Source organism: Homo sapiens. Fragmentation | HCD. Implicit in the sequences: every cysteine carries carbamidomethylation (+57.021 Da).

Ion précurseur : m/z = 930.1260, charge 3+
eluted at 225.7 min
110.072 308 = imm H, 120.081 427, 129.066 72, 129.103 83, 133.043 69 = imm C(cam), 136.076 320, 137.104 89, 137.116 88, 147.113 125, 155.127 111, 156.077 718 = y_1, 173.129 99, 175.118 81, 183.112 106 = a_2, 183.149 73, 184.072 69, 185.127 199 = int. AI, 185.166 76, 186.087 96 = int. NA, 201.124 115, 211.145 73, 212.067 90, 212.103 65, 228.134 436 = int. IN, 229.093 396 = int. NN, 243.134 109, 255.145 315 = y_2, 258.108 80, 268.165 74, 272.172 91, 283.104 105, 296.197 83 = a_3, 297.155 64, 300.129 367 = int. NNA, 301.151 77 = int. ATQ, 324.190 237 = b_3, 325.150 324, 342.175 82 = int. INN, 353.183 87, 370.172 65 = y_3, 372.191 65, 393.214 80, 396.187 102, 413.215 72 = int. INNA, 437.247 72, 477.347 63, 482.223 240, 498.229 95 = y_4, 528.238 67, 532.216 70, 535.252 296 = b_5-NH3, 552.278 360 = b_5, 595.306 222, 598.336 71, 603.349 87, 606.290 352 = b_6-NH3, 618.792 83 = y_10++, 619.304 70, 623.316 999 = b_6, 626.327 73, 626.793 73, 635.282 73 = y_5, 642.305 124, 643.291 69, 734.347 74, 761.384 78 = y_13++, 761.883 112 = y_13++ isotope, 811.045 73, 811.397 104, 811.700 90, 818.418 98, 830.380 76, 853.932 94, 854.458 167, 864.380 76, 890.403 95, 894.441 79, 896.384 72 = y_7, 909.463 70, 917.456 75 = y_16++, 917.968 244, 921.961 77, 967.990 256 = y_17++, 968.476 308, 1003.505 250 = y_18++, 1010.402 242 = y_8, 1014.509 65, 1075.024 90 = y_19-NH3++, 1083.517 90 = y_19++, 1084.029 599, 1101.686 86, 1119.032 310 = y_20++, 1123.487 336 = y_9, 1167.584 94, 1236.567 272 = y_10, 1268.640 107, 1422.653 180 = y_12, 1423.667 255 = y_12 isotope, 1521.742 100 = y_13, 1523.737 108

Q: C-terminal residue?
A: H, histidine.

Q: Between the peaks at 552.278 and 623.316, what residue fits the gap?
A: The peaks are 71.038 apart, matching alanine (A) with residue mass 71.037.

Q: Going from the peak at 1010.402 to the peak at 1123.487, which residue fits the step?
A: The interval measures 113.085 and matches leucine or isoleucine (L/I), residue mass 113.084.

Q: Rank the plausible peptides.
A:
* [-17.0265]-QVINNACATQAIVSVLLNCTHQDVH	firm, 99%